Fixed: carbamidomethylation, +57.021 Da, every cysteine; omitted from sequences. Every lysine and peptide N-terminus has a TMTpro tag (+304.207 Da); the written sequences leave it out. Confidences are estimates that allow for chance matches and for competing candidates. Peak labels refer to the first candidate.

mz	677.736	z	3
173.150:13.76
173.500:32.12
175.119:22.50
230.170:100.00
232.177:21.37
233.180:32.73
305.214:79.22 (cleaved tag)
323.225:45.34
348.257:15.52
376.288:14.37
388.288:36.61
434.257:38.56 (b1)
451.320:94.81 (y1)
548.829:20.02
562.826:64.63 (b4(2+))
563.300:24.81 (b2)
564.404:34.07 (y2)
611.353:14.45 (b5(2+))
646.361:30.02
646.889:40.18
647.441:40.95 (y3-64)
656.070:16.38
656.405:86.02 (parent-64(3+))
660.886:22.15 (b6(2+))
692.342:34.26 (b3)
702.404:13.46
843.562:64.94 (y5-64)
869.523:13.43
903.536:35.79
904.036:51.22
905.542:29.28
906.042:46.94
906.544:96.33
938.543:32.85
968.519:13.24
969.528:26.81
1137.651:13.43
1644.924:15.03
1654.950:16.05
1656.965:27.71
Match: EEEKPVM(ox)LK (confident)
Mods: oxidation on M7
Calculated monoisotopic mass: 2030.1903 Da
Share of listed intensity explained: 41%
Bond coverage: 8 of 8
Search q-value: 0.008
Measured neutral mass: 2030.186 Da
Order not shown by the fragments: none

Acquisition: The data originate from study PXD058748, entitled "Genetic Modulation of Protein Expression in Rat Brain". Organism of origin: Rattus norvegicus. Cleavage enzyme: trypsin. Mass spectrometer Orbitrap Fusion, fragmentation HCD.